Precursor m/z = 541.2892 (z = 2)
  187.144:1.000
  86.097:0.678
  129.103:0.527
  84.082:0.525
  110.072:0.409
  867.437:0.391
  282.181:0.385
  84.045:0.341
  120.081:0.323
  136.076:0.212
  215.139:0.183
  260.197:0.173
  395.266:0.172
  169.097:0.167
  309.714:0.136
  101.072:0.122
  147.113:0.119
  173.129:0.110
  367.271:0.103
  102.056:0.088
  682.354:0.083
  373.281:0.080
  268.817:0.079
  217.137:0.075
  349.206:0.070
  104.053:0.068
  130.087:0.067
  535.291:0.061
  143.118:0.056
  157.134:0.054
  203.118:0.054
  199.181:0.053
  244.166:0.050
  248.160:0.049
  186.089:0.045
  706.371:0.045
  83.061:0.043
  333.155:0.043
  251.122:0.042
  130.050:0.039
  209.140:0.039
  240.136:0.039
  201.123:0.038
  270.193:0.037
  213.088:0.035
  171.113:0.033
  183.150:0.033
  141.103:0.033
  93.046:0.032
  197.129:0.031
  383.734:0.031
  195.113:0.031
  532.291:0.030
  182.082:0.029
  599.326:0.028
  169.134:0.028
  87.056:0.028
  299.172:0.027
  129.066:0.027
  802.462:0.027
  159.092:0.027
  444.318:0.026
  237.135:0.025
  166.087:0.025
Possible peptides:
1. TLGQFWTTK: 0.99
Mods: none
Elemental formula: C51H76N12O14
Intensity explained: 59%
Cleavages seen: 6 of 8
From protein: Short-chain dehydrogenase/reductase 3 (DHRS3, O75911)
Residues: 148-156
Species: Homo sapiens
Precursor neutral mass: 1080.564 Da
Order not fixed by the main ion series: T1-L2, G3-Q4
Annotated peaks: 84.045 (imm(Q-NH3)) | 84.082 (imm(K-NH3)) | 86.097 (imm(L/I)) | 101.072 (imm(Q)) | 120.081 (imm(F)) | 129.103 (y1-H2O+) | 130.087 (y1-NH3+) | 147.113 (y1+) | 159.092 (imm(W)) | 187.144 (a2+) | 197.129 (b2-H2O+) | 215.139 (b2+) | 244.166 (a3+) | 248.160 (y2+) | 299.172 (internal-LGQ) | 333.155 (internal-GQF) | 349.206 (y3+) | 535.291 (y4+) | 682.354 (y5+) | 867.437 (y7+)

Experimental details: Sample from Homo sapiens. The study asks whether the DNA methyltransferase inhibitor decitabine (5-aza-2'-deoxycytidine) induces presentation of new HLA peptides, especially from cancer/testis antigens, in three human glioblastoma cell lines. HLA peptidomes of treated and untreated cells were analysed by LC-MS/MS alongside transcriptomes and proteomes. Sample details: material: glioblastoma cell line cells. Fragmentation mode: HCD.